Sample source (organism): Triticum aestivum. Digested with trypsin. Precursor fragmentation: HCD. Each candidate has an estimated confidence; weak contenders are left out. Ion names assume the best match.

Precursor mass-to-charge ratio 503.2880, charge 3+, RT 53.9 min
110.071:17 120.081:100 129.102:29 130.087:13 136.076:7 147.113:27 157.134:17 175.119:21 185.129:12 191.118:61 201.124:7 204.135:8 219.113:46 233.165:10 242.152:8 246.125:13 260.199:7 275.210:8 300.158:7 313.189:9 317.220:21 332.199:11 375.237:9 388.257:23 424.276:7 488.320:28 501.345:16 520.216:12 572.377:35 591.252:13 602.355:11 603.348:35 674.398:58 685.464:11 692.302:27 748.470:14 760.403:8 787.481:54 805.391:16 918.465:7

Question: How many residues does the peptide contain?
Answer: Residue count: 15.

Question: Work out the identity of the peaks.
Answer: 147.113 -> y1+ | 260.199 -> y2+ | 317.220 -> y3+ | 388.257 -> y4+ | 501.345 -> y5+ | 572.377 -> y6+ | 685.464 -> y7+ | 129.102 -> y1-H2O+ | 130.087 -> y1-NH3+ | 520.216 -> b5-H2O+ | 591.252 -> b6-H2O+ | 692.302 -> b7-H2O+ | 805.391 -> b8-H2O+ | 918.465 -> b9-H2O+ | 242.152 -> int(LAG) | 313.189 -> int(ALAG) | 110.071 -> imm(H)

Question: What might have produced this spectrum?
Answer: EGDVHATLLALAGLK
Posterior probability: 0.99
Next best: none in contention

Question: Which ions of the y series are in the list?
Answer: y1, y2, y3, y4, y5, y6 and y7.

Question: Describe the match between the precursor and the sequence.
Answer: Since the calculated m/z is 503.2875, the error works out to +1.0 ppm.

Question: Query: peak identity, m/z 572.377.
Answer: Ion y6+ is the peak at m/z 572.377: the last 6 residues (ALAGLK), charge 1+.

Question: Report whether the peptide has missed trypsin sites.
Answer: No.